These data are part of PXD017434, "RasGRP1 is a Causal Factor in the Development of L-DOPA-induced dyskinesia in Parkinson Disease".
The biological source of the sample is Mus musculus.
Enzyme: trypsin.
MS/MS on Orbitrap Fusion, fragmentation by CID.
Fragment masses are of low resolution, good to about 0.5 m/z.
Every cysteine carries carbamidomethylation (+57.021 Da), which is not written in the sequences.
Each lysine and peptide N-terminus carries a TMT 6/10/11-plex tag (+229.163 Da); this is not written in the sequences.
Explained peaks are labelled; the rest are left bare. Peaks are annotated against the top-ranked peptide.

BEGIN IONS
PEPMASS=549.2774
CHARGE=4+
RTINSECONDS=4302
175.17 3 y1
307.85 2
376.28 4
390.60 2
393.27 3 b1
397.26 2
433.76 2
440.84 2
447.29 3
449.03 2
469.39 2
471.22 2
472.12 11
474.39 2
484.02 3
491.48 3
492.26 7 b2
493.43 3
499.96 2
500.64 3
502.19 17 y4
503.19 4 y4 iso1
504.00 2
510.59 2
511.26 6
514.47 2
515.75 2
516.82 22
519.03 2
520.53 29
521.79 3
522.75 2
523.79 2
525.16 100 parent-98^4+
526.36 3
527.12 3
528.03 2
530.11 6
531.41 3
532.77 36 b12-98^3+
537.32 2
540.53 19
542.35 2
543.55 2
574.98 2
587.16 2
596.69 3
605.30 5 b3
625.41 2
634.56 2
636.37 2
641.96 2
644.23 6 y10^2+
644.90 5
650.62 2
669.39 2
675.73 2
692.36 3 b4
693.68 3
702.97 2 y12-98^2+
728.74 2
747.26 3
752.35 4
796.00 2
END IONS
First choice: YVLSSQHRPDIS[Phospho]PTER
Confidence: 0.98
Molecular formula: C89[13C]4H150N26[15N]O32P
Calculated mass: 2193.0782 Da
Source protein: Afadin (Afdn, Q9QZQ1)
Protein positions: 644-659
Species: Mus musculus